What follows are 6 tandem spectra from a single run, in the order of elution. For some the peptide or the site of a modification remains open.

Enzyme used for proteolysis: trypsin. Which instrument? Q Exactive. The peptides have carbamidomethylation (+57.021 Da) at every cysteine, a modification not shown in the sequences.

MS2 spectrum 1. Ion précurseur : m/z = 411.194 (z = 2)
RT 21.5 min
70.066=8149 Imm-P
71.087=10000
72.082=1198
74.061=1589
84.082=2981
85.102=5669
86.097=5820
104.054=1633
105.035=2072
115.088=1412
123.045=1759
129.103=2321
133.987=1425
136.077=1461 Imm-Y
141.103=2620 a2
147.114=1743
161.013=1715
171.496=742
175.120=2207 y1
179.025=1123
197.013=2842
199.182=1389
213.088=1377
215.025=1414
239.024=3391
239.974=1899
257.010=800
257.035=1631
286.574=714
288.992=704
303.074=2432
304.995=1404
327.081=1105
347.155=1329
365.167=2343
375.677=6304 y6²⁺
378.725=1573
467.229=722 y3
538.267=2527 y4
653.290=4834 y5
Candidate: APDAYER
Certainty: 0.90

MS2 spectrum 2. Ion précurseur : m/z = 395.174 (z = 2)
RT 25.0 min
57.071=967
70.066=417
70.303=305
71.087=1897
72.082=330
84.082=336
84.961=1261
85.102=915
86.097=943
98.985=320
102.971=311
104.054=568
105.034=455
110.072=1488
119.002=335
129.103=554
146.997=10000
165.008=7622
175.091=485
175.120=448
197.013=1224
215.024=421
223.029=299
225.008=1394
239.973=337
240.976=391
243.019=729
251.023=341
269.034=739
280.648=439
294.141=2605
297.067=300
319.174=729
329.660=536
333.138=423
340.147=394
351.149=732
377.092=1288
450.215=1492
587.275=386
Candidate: unassigned

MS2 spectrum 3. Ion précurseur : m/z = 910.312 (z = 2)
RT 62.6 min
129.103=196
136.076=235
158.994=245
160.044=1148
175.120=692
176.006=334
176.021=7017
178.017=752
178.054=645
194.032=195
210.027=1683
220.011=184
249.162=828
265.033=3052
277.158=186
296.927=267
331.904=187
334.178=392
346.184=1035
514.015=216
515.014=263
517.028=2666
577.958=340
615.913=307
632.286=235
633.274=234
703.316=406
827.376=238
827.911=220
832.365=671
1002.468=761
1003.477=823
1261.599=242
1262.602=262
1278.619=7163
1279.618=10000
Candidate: no peptide assigned

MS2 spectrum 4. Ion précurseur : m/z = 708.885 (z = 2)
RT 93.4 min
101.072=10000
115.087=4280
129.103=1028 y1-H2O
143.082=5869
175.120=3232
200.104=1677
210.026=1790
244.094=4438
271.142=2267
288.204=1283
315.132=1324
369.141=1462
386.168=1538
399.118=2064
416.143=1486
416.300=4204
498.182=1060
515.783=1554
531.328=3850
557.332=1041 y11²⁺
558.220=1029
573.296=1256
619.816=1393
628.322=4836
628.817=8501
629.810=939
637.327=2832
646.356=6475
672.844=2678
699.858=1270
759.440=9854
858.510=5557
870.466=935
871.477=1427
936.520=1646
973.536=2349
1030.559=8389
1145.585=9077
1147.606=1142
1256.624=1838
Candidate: STDPAEAIVVSVTK
Certainty: 0.60

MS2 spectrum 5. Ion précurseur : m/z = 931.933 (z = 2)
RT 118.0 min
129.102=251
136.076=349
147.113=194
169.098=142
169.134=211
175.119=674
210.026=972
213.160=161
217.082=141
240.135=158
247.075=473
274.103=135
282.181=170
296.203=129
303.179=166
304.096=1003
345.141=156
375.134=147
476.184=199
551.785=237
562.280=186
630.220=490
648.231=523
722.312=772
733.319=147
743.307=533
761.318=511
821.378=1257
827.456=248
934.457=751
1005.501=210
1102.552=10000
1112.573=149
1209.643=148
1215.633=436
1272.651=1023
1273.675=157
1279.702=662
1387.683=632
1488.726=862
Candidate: unidentified

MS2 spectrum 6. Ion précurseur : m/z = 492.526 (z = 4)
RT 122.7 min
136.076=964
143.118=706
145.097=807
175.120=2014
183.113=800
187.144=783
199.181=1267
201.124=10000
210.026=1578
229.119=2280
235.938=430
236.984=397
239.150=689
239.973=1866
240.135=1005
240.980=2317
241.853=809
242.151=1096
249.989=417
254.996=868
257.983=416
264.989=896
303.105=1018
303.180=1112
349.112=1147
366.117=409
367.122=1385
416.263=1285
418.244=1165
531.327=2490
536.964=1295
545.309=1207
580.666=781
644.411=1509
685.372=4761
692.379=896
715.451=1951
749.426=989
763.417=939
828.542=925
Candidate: unidentified